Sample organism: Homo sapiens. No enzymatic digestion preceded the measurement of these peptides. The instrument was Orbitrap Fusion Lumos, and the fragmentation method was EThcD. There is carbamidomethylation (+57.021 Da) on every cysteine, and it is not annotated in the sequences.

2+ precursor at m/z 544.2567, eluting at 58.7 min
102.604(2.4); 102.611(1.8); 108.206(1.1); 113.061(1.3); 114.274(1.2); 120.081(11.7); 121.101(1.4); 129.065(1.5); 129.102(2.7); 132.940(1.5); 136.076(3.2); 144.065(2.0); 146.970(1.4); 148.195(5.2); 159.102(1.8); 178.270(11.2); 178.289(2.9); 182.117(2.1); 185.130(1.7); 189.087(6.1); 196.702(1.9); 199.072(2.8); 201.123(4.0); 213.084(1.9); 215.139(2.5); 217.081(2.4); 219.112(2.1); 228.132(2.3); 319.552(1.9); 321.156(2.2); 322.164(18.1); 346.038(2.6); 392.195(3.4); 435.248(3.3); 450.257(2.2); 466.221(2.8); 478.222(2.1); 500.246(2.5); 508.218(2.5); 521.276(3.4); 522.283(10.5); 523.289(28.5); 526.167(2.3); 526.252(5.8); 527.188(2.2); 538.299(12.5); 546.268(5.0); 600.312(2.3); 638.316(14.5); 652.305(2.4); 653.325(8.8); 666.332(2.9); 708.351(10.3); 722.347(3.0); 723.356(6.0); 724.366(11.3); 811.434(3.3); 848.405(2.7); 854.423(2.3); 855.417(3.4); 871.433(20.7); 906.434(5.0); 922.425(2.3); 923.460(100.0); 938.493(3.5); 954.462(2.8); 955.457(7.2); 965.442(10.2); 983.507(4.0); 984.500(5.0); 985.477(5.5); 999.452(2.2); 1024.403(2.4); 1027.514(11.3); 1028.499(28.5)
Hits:
1. DTFADSLRY, probability 99%
Mods: none
Elemental formula: C48H70N12O17
Mass error: +0.6 ppm
Matched intensity: 61%
From protein: N-acetylglucosamine-1-phosphotransferase subunits alpha/beta (GNPTAB, Q3T906)
Location: 929-937
Species: Homo sapiens
Measured neutral mass: 1086.499 Da
Marked peaks: 538.30 -> y4; 653.33 -> y5; 724.37 -> y6; 871.43 -> y7; 322.16 -> z2; 435.25 -> z3; 522.28 -> z4; 708.35 -> z6; 855.42 -> z7; 217.08 -> b2; 906.43 -> b8; 923.46 -> c8; 321.16 -> y2-NH3; 521.28 -> y4-NH3; 954.46 -> y8-H2O; 955.46 -> y8-NH3; 523.29 -> z4+H; 638.32 -> z5+H; 199.07 -> b2-H2O; 189.09 -> a2; 201.12 -> internal SL; 219.11 -> internal FA; 120.08 -> imm(F); 136.08 -> imm(Y)